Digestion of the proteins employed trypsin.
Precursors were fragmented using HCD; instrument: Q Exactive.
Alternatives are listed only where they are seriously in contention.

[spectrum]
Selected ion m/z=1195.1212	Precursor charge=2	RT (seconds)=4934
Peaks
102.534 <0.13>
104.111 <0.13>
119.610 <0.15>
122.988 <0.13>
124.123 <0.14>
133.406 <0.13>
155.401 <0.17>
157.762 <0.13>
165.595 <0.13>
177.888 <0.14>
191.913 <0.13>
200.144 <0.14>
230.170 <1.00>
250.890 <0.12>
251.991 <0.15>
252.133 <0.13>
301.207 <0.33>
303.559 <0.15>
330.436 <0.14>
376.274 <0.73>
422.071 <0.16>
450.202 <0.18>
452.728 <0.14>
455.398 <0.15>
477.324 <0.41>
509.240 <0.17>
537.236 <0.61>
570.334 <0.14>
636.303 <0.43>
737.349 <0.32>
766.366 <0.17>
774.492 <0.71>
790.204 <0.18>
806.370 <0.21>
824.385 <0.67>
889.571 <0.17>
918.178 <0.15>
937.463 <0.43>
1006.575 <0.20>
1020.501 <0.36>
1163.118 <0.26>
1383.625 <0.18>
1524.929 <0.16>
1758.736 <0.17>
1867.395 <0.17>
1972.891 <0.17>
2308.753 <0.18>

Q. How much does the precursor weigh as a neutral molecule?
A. It is 2388.228 Da, since (m/z − 1.00728) × 2 gives that value.

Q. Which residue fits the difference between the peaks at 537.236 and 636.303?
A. They sit 99.067 apart, and that matches valine (V) (residue mass 99.068).

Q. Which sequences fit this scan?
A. (+229.16)-AC(+45.99)SVTSLM(+15.99)LGETMPSITK(+229.16)
Certainty: firm, 98%

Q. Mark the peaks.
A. 230.170 = tag ion; 376.274 = y1; 774.492 = y5; 824.385 = b6; 537.236 = b3; 937.463 = b7; 636.303 = b4; 477.324 = y2; 1020.501 = b8-CH4SO; 301.207 = b1; 737.349 = b5; 1163.118 = parent-CH4SO++; 806.370 = b6-H2O; 1006.575 = y7; 450.202 = b2; 509.240 = a3

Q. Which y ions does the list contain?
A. y1, y2, y5 and y7.

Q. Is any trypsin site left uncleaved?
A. No.

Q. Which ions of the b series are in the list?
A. b1, b2, b3, b4, b5, b6 and b7.